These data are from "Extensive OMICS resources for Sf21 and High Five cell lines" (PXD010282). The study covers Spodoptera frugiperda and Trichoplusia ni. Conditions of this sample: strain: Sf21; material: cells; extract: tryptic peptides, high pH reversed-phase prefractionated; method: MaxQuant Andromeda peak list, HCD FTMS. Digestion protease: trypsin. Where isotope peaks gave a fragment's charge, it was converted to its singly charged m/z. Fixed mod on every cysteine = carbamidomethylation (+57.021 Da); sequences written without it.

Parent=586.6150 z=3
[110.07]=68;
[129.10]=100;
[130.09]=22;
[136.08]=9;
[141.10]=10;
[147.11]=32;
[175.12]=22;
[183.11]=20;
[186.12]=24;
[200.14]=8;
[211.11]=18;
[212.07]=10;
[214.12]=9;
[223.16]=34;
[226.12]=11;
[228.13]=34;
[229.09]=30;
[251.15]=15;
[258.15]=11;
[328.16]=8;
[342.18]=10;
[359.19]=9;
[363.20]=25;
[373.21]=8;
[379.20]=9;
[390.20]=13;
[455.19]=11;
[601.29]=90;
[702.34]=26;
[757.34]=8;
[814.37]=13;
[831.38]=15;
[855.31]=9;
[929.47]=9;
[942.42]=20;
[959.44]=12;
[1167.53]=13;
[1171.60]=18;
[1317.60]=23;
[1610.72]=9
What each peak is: 129.10 y1-H2O | 130.09 y1-NH3 | 147.11 y1 | 186.12 int NV-CO | 200.14 a2 | 211.11 b2-NH3 | 214.12 int NV | 228.13 b2 | 229.09 int NN | 258.15 y2-H2O | 328.16 int NNV | 342.18 b3 | 390.20 y3 | 455.19 int PNNE | 601.29 y5 | 702.34 y6 | 757.34 y13-NH3++ | 831.38 y7 | 942.42 y8-NH3 | 959.44 y8 | 1317.60 y11
Candidate: INNVDDKQETPNNEK (prob. 0.99)
Mods: none; Chemical formula: C71H116N22O30; Monoisotopic mass: 1756.8228 Da; Share of listed intensity explained: 62%; Protein match: SFRICE_004689 (LOC118272344, A0A2H1VM52); Position in protein: 153-167; Precursor neutral mass: 1756.823 Da